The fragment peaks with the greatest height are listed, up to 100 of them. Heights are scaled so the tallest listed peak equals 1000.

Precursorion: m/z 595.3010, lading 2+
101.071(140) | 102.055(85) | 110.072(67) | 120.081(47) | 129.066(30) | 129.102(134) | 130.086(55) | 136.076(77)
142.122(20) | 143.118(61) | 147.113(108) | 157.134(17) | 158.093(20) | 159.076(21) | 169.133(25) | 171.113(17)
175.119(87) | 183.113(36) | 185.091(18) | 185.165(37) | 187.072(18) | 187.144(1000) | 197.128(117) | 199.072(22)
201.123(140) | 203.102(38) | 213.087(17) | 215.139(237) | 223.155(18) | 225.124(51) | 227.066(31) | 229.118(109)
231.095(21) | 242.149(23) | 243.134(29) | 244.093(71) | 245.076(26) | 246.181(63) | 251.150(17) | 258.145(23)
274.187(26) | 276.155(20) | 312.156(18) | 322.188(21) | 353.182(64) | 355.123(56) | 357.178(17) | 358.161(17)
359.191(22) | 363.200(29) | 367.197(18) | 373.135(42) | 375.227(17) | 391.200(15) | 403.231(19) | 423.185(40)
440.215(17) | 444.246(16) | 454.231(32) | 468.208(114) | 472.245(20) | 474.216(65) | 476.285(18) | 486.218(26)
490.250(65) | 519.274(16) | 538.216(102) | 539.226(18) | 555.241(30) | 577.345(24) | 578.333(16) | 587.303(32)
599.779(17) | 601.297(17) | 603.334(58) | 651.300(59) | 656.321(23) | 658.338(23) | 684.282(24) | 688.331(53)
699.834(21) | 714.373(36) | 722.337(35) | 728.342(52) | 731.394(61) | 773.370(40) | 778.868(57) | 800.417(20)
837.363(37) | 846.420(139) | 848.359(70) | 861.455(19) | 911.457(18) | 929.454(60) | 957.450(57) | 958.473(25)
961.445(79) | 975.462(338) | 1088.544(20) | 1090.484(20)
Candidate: TLEDQLS[+27.9949]EVK
How sure: 90%
Other candidates: none found
Modified residues: formylation on S7 | Monoisotopic mass: 1188.5874 Da | Error: +0.0 ppm | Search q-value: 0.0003 | Protein: Myosin-4 (Myh4, Q5SX39) | Protein positions: 1255-1264 | Protein's organism: Mus musculus | Observed mass: 1188.587 Da
Interpreted peaks: 101.071 [Q immonium], 102.055 [E immonium], 129.102 [y1-H2O], 130.086 [y1-NH3], 147.113 [y1], 187.144 [a2], 197.128 [b2-H2O], 201.123 [int. LS[+27.9949]-CO], 215.139 [b2], 225.124 [int. LE-H2O], 227.066 [int. ED-H2O], 229.118 [int. LS[+27.9949]], 242.149 [int. QL], 243.134 [int. LE], 244.093 [int. DQ], 245.076 [int. ED], 246.181 [y2], 355.123 [int. EDQ-H2O], 357.178 [int. DQL], 358.161 [int. LED], 373.135 [int. EDQ], 375.227 [y3], 472.245 [y4-H2O], 486.218 [int. LEDQ], 490.250 [y4], 603.334 [y5], 714.373 [y6-NH3], 731.394 [y6], 846.420 [y7], 957.450 [y8-H2O], 975.462 [y8], 1088.544 [y9]

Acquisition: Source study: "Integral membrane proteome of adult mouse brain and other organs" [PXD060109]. The sample was prepared from Mus musculus. Experimental condition: genotype: wild type; material: skeletal muscle; extract: integral membrane fraction (carbonate-extracted); time: adult. Proteins were digested with trypsin.